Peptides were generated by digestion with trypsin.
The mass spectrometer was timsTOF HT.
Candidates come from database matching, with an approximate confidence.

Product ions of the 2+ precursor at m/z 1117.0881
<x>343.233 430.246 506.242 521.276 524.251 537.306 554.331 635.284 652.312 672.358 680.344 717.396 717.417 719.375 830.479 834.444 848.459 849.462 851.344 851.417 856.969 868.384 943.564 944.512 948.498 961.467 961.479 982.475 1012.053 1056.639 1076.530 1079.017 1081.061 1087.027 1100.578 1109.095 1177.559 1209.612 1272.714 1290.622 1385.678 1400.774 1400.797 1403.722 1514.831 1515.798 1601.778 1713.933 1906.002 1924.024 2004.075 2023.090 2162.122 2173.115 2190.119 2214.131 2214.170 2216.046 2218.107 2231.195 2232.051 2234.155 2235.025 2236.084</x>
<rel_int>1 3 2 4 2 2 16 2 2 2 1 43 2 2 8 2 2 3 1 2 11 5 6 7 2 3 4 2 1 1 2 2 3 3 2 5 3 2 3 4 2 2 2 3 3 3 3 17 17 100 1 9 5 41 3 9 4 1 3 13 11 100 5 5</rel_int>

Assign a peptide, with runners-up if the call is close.
  [Gln->pyro-Glu]-QVVPNPTNQTDILIYPNPVK (probable, 90%)

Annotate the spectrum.
| m/z | ion |
|---|---|
| 343.233 | y3 |
| 521.276 | b5 |
| 524.251 | internal-PNPTN |
| 537.306 | y5-NH3 |
| 554.331 | y5 |
| 652.312 | internal-PNPTNQ |
| 717.396 | y6 |
| 719.375 | b7 |
| 830.479 | y7 |
| 848.459 | y15-NH3++ |
| 856.969 | y15++ |
| 943.564 | y8 |
| 961.479 | b9 |
| 1012.053 | y18++ |
| 1056.639 | y9 |
| 1177.559 | b11 |
| 1272.714 | y11 |
| 1290.622 | b12 |
| 1400.774 | y12 |
| 1403.722 | b13 |
| 1514.831 | y13 |
| 1906.002 | y17-H2O |
| 1924.024 | y17 |
| 2023.090 | y18 |

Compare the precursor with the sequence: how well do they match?
The error is -7.8 ppm, given a calculated m/z of 1117.0968.